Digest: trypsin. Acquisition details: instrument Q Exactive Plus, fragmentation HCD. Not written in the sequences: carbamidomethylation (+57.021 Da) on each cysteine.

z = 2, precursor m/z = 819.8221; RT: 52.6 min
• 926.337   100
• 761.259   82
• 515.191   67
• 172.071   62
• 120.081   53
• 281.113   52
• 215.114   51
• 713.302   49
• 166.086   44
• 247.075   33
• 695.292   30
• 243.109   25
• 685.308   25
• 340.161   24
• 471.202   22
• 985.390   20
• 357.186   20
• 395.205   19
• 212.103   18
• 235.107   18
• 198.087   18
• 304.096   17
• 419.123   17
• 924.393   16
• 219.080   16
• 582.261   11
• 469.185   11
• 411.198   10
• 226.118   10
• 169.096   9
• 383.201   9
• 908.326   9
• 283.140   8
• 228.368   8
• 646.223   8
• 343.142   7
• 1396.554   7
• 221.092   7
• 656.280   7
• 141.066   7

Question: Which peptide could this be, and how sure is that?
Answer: GGGAPAGGGMPGGMGDMDF
Confidence in the match: near certain

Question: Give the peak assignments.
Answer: 166.086 -> y1 | 281.113 -> y2 | 926.337 -> y9 | 172.071 -> b3 | 243.109 -> b4 | 340.161 -> b5 | 411.198 -> b6 | 582.261 -> b9 | 713.302 -> b10 | 924.393 -> b13 | 908.326 -> y9-H2O | 695.292 -> b10-H2O | 215.114 -> a4 | 383.201 -> a6 | 685.308 -> a10 | 169.096 -> internal AP | 212.103 -> internal PGG | 219.080 -> internal DM-CO | 226.118 -> internal GAP | 247.075 -> internal DM | 283.140 -> internal GGAP | 304.096 -> internal MGD | 343.142 -> internal GGMP | 419.123 -> internal GDMD | 471.202 -> internal PAGGGM | 515.191 -> internal PGGMGD | 120.081 -> Imm-F